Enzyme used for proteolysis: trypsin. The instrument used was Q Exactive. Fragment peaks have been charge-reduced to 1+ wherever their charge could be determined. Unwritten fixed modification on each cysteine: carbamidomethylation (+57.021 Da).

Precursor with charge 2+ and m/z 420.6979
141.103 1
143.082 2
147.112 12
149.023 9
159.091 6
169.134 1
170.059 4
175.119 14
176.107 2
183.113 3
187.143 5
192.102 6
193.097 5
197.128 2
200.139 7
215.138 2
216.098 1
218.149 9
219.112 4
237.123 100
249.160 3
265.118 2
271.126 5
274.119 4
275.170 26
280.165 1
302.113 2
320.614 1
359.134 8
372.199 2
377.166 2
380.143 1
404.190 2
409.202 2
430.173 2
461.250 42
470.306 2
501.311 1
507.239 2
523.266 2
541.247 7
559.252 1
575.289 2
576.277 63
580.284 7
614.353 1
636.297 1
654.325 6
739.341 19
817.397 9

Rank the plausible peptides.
{"TYN(+0.98)WGAK": "99%"}

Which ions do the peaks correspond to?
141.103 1 none
143.082 2 none
147.112 12 y1
149.023 9 none
159.091 6 immonium W
169.134 1 none
170.059 4 none
175.119 14 none
176.107 2 none
183.113 3 none
187.143 5 none
192.102 6 none
193.097 5 none
197.128 2 none
200.139 7 y2-H2O
215.138 2 none
216.098 1 none
218.149 9 y2
219.112 4 none
237.123 100 a2
249.160 3 none
265.118 2 b2
271.126 5 none
274.119 4 int N(+0.98)W-CO
275.170 26 y3
280.165 1 none
302.113 2 int N(+0.98)W
320.614 1 none
359.134 8 int N(+0.98)WG
372.199 2 none
377.166 2 none
380.143 1 b3
404.190 2 none
409.202 2 none
430.173 2 int N(+0.98)WGA
461.250 42 y4
470.306 2 none
501.311 1 none
507.239 2 none
523.266 2 none
541.247 7 none
559.252 1 y5-NH3
575.289 2 none
576.277 63 y5
580.284 7 none
614.353 1 none
636.297 1 none
654.325 6 none
739.341 19 y6
817.397 9 none

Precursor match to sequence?
Error -0.1 ppm vs. calculated m/z 420.6980.

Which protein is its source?
Large ribosomal subunit protein eL37 (rpl-37.2, P49622), residues 46 to 52 (not unique: other genes encoding it, 1).

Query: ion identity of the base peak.
The peak at m/z 237.123 comes from a2, that is, the first 2 residues (TY), charge 1+, minus CO.

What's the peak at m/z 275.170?
The m/z 275.170 peak is y3, meaning the last 3 residues (GAK), charge 1+.